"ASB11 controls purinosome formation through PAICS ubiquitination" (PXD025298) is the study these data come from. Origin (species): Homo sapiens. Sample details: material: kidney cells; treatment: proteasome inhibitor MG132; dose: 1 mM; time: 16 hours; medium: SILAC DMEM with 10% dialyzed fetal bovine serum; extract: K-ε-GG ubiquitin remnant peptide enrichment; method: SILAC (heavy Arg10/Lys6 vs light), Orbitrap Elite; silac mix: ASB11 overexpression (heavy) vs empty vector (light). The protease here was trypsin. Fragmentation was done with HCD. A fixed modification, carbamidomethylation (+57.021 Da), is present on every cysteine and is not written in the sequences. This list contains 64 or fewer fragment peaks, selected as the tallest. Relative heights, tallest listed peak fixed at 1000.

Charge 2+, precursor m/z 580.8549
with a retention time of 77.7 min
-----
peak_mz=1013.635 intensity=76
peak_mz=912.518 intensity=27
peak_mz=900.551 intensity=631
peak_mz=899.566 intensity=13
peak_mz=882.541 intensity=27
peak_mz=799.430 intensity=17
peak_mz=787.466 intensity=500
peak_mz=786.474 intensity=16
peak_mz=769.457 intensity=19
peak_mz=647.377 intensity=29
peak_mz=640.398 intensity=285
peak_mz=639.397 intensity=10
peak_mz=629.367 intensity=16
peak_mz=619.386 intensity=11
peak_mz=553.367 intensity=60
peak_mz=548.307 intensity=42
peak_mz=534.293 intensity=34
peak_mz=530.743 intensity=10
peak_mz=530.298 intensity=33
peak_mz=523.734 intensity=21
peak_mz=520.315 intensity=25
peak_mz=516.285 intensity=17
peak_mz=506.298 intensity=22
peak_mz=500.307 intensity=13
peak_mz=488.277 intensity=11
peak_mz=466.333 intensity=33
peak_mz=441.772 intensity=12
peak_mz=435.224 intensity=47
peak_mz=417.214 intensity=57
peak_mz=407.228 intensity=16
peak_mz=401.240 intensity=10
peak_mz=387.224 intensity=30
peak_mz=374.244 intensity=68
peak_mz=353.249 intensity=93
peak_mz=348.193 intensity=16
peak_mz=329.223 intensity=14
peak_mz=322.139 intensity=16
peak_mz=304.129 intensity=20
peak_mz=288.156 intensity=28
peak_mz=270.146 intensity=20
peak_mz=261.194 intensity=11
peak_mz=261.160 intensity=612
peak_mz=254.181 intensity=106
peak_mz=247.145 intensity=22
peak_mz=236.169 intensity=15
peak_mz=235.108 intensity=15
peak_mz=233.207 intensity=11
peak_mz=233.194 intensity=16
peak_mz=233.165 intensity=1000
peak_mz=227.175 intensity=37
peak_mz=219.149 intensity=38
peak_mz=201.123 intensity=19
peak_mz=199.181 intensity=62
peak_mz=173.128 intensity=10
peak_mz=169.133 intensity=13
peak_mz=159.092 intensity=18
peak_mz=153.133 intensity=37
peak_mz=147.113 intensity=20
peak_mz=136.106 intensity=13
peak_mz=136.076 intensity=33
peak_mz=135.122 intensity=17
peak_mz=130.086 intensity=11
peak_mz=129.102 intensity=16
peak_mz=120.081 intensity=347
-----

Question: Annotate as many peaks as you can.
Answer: {"y1": 153.133, "y2": 254.181, "y3": 353.249, "y4": 466.333, "y5": 553.367, "y6": 640.398, "y7": 787.466, "y8": 900.551, "y9": 1013.635, "b2": 261.160, "b3": 374.244, "y1-H2O": 135.122, "y1-NH3": 136.106, "y2-H2O": 236.169, "y7-H2O": 769.457, "y8-H2O": 882.541, "y8-H2O++": 441.772, "a2": 233.165, "int SL-CO": 173.128, "int LL-CO": 199.181, "int SL": 201.123, "int LL": 227.175, "int FS": 235.108, "int SSL-H2O": 270.146, "int SSL": 288.156, "int FSS-H2O": 304.129, "int FSS": 322.139, "int LFS": 348.193, "int SSLV": 387.224, "int SLVT": 401.240, "int LFSS": 435.224, "F immonium": 120.081}

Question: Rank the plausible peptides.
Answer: FLLFSSLVTK(+6)
How sure: near certain, 99%
Close rivals: none close

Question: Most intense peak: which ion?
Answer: m/z: 233.165 | Ion: a2 | Description: the first 2 residues (FL), charge 1+, minus CO

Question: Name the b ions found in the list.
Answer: b2 and b3.